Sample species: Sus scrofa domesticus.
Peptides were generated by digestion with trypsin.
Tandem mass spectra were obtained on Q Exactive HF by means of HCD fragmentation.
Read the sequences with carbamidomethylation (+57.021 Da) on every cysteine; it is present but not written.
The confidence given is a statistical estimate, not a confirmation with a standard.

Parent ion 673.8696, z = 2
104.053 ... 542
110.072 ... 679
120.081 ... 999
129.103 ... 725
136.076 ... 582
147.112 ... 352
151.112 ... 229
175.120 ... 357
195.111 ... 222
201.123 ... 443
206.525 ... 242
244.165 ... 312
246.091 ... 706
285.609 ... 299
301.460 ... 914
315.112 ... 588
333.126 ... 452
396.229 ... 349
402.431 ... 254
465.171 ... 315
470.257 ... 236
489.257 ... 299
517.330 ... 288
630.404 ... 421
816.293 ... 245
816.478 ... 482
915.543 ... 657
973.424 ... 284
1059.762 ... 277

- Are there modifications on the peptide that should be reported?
  Nope.

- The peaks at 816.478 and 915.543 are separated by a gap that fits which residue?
  It works out to 99.065, which fits valine (V) (residue mass 99.068).

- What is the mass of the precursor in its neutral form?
  1345.725 Da. Working: subtract the proton mass 1.00728 from the m/z, then multiply by 2.

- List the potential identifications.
  MNSVVAIDLAVSK
Assignment confidence: very high, 99%

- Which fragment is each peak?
  147.112 -> y1 | 517.330 -> y5 | 816.478 -> y8 | 915.543 -> y9 | 246.091 -> b2 | 333.126 -> b3 | 129.103 -> y1-H2O | 315.112 -> b3-H2O | 104.053 -> Imm-M

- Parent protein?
  Nidogen-1 (NID1, F1RGY5), residues 1232 to 1244; it is shared, with other genes numbering 23.

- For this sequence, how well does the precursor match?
  The expected m/z is 673.8710, making the error -2.1 ppm.

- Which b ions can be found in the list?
  b2 and b3.

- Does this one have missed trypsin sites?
  None.